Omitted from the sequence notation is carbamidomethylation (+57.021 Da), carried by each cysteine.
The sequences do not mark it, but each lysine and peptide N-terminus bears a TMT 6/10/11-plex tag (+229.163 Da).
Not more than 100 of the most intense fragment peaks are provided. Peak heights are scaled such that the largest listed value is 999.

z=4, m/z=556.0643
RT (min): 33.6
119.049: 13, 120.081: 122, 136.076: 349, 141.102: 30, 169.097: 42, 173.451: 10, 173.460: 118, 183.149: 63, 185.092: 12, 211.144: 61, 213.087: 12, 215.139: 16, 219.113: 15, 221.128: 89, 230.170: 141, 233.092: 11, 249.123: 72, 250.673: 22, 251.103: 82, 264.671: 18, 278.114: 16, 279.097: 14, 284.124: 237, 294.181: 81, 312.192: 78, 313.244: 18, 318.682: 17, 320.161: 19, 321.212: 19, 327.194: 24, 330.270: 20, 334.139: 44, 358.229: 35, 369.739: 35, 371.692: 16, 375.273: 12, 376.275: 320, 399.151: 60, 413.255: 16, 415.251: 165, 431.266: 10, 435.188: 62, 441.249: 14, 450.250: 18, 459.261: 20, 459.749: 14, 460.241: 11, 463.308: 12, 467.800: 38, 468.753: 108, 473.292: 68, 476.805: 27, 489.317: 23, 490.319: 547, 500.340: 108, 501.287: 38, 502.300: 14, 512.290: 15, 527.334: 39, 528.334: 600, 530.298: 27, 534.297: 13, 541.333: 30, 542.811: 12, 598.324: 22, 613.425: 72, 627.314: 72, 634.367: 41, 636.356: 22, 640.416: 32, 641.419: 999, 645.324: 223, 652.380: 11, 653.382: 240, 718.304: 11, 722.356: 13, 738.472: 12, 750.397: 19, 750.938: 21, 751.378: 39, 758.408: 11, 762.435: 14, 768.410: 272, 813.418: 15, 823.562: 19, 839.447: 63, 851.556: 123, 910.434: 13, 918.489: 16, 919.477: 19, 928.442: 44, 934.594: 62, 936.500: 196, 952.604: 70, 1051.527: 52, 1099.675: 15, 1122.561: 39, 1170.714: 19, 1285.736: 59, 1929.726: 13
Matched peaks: imm F 120.081 | imm Y 136.076 | internal PA-CO 141.102 | internal PA 169.097 | internal LP-CO 183.149 | internal DP-CO 185.092 | internal LP 211.144 | internal DP 213.087 | internal LT 215.139 | internal FA 219.113 | internal TF-CO 221.128 | cleaved tag 230.170 | internal TF 249.123 | internal DY-CO 251.103 | internal YN 278.114 | internal DY 279.097 | internal ADP 284.124 | internal PLT-H2O 294.181 | internal PLT 312.192 | y3-NH3 2+ 318.682 | internal TFA 320.161 | y3 2+ 327.194 | internal FAD 334.139 | b1 358.229 | y1 376.275 | internal DPAD 399.151 | b2 415.251 | internal TFAD 435.188 | internal PLTF 459.261 | y6-H2O 2+ 459.749 | y6-NH3 2+ 460.241 | y6 2+ 468.753 | y2-NH3 473.292 | y2 490.319 | a3 500.340 | b3 528.334 | internal PLTFA 530.298 | a4 613.425 | y3-NH3 636.356 | b4 641.419 | internal PLTFAD 645.324 | y3 653.382 | b5 738.472 | y4-H2O 750.397 | y4-NH3 751.378 | y4 768.410 | a6 823.562 | y5 839.447 | b6 851.556 | y6-H2O 918.489 | y6-NH3 919.477 | b7-H2O 934.594 | y6 936.500 | b7 952.604 | y7 1051.527 | b8 1099.675 | y8 1122.561 | b9 1170.714 | b10 1285.736
Rank 1: QGLLPLTFADPADYNK
Probability: 0.99
Mods: only the fixed ones | Precursor error: +3.8 ppm | Share of listed intensity explained: 87% | Cleavages seen: 15 of 15 | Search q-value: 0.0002 | Protein match: Aconitate hydratase, mitochondrial (ACO2, Q99798) | Protein positions: 702-717 | Observed mass: 2220.228 Da | Order taken from the database: none

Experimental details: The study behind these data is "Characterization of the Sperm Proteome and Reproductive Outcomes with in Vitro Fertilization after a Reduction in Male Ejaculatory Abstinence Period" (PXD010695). The sample was sourced from Homo sapiens. Recorded for this sample: material: sperm from semen; clinical group: normal. Proteolysis was carried out with trypsin. Acquisition details: instrument Orbitrap Fusion, fragmentation HCD.